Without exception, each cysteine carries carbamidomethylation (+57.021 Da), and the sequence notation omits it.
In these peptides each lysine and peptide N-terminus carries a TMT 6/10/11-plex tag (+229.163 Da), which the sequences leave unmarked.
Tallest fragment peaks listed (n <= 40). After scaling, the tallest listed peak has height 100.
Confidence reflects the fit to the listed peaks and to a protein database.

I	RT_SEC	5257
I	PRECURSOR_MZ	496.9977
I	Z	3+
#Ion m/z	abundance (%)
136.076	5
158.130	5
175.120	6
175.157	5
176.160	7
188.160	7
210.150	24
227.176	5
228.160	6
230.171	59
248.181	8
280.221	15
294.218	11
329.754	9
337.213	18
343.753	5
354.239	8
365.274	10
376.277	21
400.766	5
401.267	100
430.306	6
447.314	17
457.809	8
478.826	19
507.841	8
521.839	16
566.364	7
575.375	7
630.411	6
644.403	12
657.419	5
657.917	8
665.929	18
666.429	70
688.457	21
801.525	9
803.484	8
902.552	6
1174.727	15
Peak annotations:
401.27: b3²⁺
230.17: intact tag
688.46: y4
376.28: y1
447.31: y2
521.84: b5²⁺
294.22: b1²⁺
801.53: b3
457.81: b4²⁺
803.48: y5
575.38: y3
902.55: y6
343.75: b2²⁺
ID: KVDLQAK
Estimated probability: 99%
Lower-ranked matches: nothing close
Elemental formula: C59[13C]12H124N13[15N]3O17; Neutral mass: 1487.971 Da; Specificity: one end was not made by the enzyme

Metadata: Species of origin: Mus musculus. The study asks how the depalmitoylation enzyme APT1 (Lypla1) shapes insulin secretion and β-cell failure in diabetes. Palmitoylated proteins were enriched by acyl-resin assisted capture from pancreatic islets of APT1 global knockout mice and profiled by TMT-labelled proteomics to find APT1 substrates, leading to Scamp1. Sample conditions: material: pancreatic islets; extract: acyl-RAC palmitoylated protein enrichment. Protease used: trypsin. Mass spectrometer used: Q Exactive HF.